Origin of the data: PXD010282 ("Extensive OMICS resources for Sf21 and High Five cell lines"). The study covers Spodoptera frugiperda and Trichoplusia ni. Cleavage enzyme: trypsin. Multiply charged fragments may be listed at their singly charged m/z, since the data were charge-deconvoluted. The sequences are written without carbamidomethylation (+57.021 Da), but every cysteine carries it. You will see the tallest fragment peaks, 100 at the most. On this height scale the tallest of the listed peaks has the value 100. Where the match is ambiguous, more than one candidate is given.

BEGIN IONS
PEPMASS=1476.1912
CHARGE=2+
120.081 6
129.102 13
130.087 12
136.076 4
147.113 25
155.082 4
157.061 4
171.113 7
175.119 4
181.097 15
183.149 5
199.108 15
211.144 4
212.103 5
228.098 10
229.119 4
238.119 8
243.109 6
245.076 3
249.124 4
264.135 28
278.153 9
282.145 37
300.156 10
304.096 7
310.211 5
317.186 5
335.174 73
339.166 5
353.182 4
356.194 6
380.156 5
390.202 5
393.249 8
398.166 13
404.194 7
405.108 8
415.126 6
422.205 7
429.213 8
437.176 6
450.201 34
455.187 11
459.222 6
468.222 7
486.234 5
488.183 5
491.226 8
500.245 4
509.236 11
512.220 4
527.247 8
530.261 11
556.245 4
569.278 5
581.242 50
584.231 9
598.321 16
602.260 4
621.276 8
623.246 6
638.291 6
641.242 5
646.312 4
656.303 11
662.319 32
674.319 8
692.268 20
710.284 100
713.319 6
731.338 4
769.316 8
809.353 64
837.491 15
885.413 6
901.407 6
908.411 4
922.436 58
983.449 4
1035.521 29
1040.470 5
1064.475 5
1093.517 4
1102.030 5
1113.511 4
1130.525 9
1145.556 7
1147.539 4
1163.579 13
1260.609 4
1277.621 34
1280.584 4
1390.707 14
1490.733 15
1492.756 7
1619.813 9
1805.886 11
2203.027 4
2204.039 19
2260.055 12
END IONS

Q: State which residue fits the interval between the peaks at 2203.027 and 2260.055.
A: The spacing of 57.028 matches glycine (G), whose residue mass is 57.021.

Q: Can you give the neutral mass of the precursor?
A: (m/z − 1.00728) × 2 = 2950.368 Da.

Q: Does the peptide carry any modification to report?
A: No, none to report.

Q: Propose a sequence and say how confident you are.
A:
#1 SSAPTTFGPGGGEGEQTLNQLLVEMDGMK, 99%

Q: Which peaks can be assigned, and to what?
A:
y6 710.284
y3 335.174
y7 809.353
y8 922.436
y5 581.242
internal-PTT-H2O 282.145
y11 1277.621
y4 450.201
y9 1035.521
y1 147.113
y6-H2O 692.268
internal-PT 199.108
internal-PT-H2O 181.097
y12 1390.707
y10 1163.579
y1-H2O 129.102
internal-PGGGE 398.166
y22 2260.055
y1-NH3 130.087
y16 1805.886
internal-PGGGEG 455.187
b3-H2O 228.098
internal-PTT 300.156
y14 1619.813
y2 278.153
y22++ 1130.525
b6-H2O 527.247
b7-H2O 674.319
internal-PT-CO 171.113
internal-MDG 304.096
b10-H2O 885.413
imm. F 120.081
internal-NQ 243.109
internal-LNQ 356.194
y21++ 1102.030
internal-GPG 212.103
y21-NH3++ 1093.517
internal-VE 229.119
internal-TF 249.124
b8-H2O 731.338
b2-H2O 157.061
y21 2203.027
internal-GP 155.082

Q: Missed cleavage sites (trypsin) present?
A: No site was missed.

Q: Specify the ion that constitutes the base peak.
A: That's y6 at m/z 710.284, in other words the last 6 residues (EMDGMK), charge 1+.

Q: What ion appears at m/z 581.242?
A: mz=581.242; ion=y5; description=the last 5 residues (MDGMK), charge 1+